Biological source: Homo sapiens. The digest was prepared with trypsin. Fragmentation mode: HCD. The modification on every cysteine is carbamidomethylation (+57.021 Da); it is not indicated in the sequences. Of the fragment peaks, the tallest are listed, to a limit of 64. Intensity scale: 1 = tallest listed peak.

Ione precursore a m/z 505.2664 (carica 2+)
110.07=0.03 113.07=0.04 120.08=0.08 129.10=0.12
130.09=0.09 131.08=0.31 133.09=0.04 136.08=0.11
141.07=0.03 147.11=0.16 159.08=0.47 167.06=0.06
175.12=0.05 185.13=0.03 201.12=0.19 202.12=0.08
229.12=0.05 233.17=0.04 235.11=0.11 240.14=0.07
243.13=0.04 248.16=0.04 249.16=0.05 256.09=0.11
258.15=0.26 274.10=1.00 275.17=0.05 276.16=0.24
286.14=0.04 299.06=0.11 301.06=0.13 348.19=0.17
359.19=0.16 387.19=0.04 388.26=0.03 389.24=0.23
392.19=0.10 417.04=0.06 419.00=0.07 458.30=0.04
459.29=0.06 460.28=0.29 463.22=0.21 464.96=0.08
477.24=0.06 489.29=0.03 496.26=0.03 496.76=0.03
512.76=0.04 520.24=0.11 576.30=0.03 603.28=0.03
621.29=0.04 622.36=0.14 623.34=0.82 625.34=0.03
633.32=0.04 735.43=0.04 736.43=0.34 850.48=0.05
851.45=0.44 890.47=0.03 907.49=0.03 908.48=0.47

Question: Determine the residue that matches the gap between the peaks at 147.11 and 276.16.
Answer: Peak-to-peak difference 129.05; matches glutamine (Q) with deamidation, residue mass 129.04.

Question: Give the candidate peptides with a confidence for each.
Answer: TGDIYAIQ[Deamidated]K (confident)

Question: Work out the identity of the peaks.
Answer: y1-18 (129.10), y1-17 (130.09), a2 (131.08), imm Y (136.08), b2-18 (141.07), y1 (147.11), b2 (159.08), int. AI (185.13), int. DI-28 (201.12), int. DI (229.12), int. YA (235.11), int. IQ[Deamidated] (243.13), b3-18 (256.09), y2-18 (258.15), b3 (274.10), y2 (276.16), int. GDI (286.14), int. IYA (348.19), a4 (359.19), b4 (387.19), y3 (389.24), y4 (460.28), int. DIYA (463.22), int. YAIQ[Deamidated] (477.24), precursor-18(2+) (496.26), precursor-18(2+) iso1 (496.76), b6-18 (603.28), b6 (621.29), y5 (623.34), y6 (736.43), y7 (851.45), y8-18 (890.47), y8 (908.48)

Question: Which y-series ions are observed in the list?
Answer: y1, y2, y3, y4, y5, y6, y7 and y8.